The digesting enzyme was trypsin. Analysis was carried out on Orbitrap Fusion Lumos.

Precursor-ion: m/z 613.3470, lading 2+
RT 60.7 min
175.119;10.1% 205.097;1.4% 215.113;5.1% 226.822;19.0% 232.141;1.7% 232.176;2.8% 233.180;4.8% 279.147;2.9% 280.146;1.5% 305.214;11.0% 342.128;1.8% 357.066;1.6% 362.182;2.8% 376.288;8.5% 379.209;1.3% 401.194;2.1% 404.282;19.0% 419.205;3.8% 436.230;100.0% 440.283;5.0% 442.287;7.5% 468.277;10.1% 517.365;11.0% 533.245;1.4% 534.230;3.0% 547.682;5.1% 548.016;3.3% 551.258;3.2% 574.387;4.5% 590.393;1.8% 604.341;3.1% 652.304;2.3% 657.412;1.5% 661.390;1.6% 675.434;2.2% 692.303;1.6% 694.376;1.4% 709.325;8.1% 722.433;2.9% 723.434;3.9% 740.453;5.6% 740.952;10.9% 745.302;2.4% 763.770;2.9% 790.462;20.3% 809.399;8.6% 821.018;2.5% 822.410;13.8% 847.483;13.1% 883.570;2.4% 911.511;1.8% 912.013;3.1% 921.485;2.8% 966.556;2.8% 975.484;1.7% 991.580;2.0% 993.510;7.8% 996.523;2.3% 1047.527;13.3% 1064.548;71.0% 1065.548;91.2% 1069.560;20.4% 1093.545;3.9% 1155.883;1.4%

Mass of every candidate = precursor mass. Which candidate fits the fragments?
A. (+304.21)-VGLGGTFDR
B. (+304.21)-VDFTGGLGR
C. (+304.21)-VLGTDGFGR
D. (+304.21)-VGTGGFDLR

Candidate C. b and y ions matched in the spectrum: 5 for A, 4 for B, 14 for C and 3 for D.

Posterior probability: 0.99
Peak identities: {"175.119": "y1+", "205.097": "internal-GF", "215.113": "y2-NH3+", "232.141": "y2+", "305.214": "cleaved tag", "362.182": "y3-NH3+", "376.288": "a1+", "379.209": "y3+", "404.282": "b1+", "419.205": "y4-NH3+", "436.230": "y4+", "517.365": "b2+", "533.245": "y5-H2O+", "534.230": "y5-NH3+", "551.258": "y5+", "574.387": "b3+", "604.341": "parent-H2O++", "652.304": "y6+", "675.434": "b4+", "692.303": "y7-NH3+", "709.325": "y7+", "790.462": "b5+", "822.410": "y8+", "847.483": "b6+"}